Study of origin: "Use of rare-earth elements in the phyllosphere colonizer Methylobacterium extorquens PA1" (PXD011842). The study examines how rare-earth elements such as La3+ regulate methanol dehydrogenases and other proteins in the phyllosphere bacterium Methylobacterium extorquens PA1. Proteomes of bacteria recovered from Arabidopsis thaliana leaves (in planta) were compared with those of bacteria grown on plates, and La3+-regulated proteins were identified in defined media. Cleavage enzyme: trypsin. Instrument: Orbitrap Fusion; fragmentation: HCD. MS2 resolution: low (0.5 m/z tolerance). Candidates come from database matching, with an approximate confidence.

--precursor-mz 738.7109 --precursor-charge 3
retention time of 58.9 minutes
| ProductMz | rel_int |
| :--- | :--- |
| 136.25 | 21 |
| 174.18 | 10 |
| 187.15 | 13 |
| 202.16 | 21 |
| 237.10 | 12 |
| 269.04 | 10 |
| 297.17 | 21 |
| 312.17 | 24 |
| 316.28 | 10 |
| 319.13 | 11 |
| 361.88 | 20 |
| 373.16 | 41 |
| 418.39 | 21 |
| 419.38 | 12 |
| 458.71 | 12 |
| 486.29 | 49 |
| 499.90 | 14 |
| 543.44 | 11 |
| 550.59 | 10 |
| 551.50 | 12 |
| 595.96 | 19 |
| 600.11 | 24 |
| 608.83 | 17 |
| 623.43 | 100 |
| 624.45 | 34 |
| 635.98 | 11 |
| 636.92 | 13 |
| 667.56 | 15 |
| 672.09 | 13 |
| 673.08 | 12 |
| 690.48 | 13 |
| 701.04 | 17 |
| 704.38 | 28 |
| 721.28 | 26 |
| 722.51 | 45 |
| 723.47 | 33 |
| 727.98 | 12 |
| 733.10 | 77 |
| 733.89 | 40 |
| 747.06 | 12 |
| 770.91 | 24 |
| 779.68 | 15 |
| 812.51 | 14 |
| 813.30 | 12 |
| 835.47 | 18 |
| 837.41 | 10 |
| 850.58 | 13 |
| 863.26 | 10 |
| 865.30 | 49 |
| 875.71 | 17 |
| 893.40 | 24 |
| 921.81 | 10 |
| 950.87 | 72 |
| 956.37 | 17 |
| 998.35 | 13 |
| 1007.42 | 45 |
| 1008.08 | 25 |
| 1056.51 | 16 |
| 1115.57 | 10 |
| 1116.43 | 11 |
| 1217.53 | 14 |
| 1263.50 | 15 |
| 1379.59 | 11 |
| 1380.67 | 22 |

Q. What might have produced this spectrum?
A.
* NSIDIDREGDTYIVHLPTR, probability 99%

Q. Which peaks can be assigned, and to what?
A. 136.25 -> imm. Y | 174.18 -> a2 | 187.15 -> y3(2+) | 202.16 -> b2 | 297.17 -> b3-18 | 373.16 -> y3 | 418.39 -> y7(2+) | 486.29 -> y4 | 499.90 -> y8(2+) | 543.44 -> b5 | 550.59 -> y9(2+) | 595.96 -> y15(3+) | 608.83 -> b11(2+) | 623.43 -> y5 | 624.45 -> y5 13C | 690.48 -> b12(2+) | 701.04 -> y12(2+) or y18(3+) | 722.51 -> y6 | 733.10 -> parent-18(3+) | 747.06 -> b13(2+) | 835.47 -> y7 | 865.30 -> b15(2+) | 893.40 -> y15(2+) | 921.81 -> b16(2+) | 950.87 -> y16(2+) | 1007.42 -> y17(2+) | 1115.57 -> b10 | 1379.59 -> b12

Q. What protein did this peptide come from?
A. SPOR domain-containing protein (BK022_16450, A0A1S1P7B6), residues 33 to 51.

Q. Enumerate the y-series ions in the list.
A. y3, y4, y5, y6, y7, y8, y9, y15, y16 and y17.